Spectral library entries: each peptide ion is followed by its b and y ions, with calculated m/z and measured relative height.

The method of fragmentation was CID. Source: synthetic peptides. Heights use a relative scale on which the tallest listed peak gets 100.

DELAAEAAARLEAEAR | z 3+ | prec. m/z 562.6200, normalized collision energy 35
245.077	32	b2
246.156	4	y2
358.161	26	b3
375.199	3	y3
422.735	10	y7²⁺
429.198	21	b4
446.236	14	y4
458.254	13	y8²⁺
493.773	12	y9²⁺
500.235	58	b5
529.291	19	y10²⁺
556.291	2	b11²⁺
575.278	12	y5
593.812	32	y11²⁺
620.812	15	b12²⁺
629.278	100	b6
656.331	6	b13²⁺
664.849	98	y13²⁺
688.362	24	y6
700.315	5	b7
720.852	2	b14²⁺
721.392	98	y14²⁺
771.352	5	b8
842.389	5	b9
998.490	6	b10

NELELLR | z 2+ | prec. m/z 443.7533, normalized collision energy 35
175.119	7	y1
244.093	59	b2
288.203	10	y2
322.211	2	y5²⁺
357.177	20	b3
386.732	2	y6²⁺
401.287	21	y3
486.219	10	b4
530.330	50	y4
599.304	6	b5
643.414	100	y5
712.388	6	b6

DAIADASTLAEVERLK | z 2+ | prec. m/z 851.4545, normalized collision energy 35
260.197	6	y2
300.155	19	b3
371.193	9	b4
416.298	24	y3
479.290	2	y8²⁺
486.219	13	b5
545.341	34	y4
557.257	32	b6
573.330	7	y10²⁺
608.848	61	y11²⁺
644.289	66	b7
666.362	20	y12²⁺
701.880	47	y13²⁺
721.860	20	b14²⁺
745.336	18	b8
758.422	28	y14²⁺
773.452	72	y6
778.402	20	b15²⁺
793.941	100	y15²⁺
844.489	72	y7
858.420	6	b9
929.457	55	b10
957.573	39	y8
1058.500	49	b11
1145.652	79	y10
1157.568	7	b12
1216.690	26	y11
1331.717	37	y12
1402.754	50	y13
1442.712	12	b14
1555.796	34	b15

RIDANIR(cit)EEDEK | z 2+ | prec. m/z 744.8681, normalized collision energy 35
270.192	4	b2
276.155	45	y2
385.219	48	b3
391.182	17	y3
456.257	4	b4
485.259	1	b8²⁺
520.225	28	y4
570.299	6	b5
607.294	3	b10²⁺
649.268	95	y5
683.383	29	b6
806.353	5	y6
840.469	15	b7
919.437	1	y7
969.511	19	b8
1033.480	2	y8
1098.554	14	b9
1104.517	30	y9
1213.581	100	b10
1219.544	1	y10
1332.628	1	y11
1342.623	18	b11

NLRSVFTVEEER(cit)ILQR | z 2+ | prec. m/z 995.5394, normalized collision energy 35
303.178	2	y2
416.262	7	y3
529.346	16	y4
537.283	2	y8²⁺
586.817	2	y9²⁺
637.341	4	y10²⁺
686.431	14	y5
710.875	7	y11²⁺
760.409	6	y12²⁺
787.912	2	b13²⁺
803.925	100	y13²⁺
815.473	15	y6
844.454	1	b14²⁺
881.976	10	y14²⁺
908.484	3	b15²⁺
917.520	5	b8
938.518	3	y15²⁺
944.516	15	y7
1073.559	1	y8
1172.627	2	y9
1273.675	3	y10
1420.743	2	y11
1461.733	3	b12
1519.812	4	y12
1574.817	1	b13
1606.844	3	y13
1687.901	3	b14
1815.960	9	b15

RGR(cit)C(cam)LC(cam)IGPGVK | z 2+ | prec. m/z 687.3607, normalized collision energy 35
246.181	6	y2
303.203	3	y3
371.215	3	b3
400.255	44	y4
422.241	5	y8²⁺
457.277	64	y5
459.226	2	b7²⁺
487.737	7	b8²⁺
502.257	1	y9²⁺
531.246	6	b4
536.263	3	b9²⁺
564.774	7	b10²⁺
570.361	20	y6
609.310	2	y11²⁺
614.308	7	b11²⁺
644.330	19	b5
730.392	12	y7
804.360	29	b6
843.476	11	y8
917.444	100	b7
974.466	100	b8
1003.506	18	y9
1071.519	1	b9
1128.540	40	b10
1217.613	5	y11
1227.609	57	b11

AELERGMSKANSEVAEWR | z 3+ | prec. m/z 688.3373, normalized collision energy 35
201.087	3	b2
300.161	1	b5²⁺
314.171	3	b3
361.198	100	y2
437.708	2	b8²⁺
443.214	2	b4
490.241	11	y3
501.755	4	b9²⁺
531.254	1	y9²⁺
537.274	25	b10²⁺
561.278	45	y4
594.296	20	b11²⁺
595.302	14	y10²⁺
599.315	11	b5
637.812	5	b12²⁺
638.818	8	y11²⁺
656.336	9	b6
660.346	60	y5
702.333	8	b13²⁺
732.849	6	y13²⁺
751.867	15	b14²⁺
787.377	43	b7
789.389	33	y6
810.899	10	y14²⁺
851.907	75	b16²⁺
874.409	27	b8
875.420	20	y15²⁺
876.421	46	y7
931.963	20	y16²⁺
944.947	5	b17²⁺
990.464	41	y8
996.484	2	y17²⁺
1002.504	21	b9
1061.501	27	y9
1073.541	7	b10
1187.584	2	b11
1189.596	2	y10

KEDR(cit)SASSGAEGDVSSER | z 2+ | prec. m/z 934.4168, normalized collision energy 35
304.162	4	y2
373.172	16	b3
577.294	79	y5
588.760	2	b12²⁺
669.792	5	y14²⁺
692.321	5	y6
749.342	36	y7
775.358	6	b7
805.848	9	y16²⁺
847.361	3	b17²⁺
870.369	46	y17²⁺
878.385	22	y8
1006.444	33	y10
1093.476	18	y11
1119.491	8	b11
1180.508	25	y12
1251.545	26	y13
1291.540	19	b13
1338.577	100	y14
1477.640	5	b15
1495.662	9	y15
1739.731	6	y17

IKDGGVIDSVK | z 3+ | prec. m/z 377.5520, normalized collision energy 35
147.113	3	y1
224.624	2	y4²⁺
242.186	3	b2
246.181	2	y2
281.166	86	y5²⁺
285.666	24	b6²⁺
330.700	4	y6²⁺
333.213	18	y3
342.208	19	b7²⁺
357.213	2	b3
359.211	6	y7²⁺
399.721	7	b8²⁺
443.237	2	b9²⁺
445.235	5	y9²⁺
448.240	100	y4
471.256	9	b5
509.282	55	y10²⁺
561.324	79	y5
570.325	81	b6
660.393	1	y6
683.409	2	b7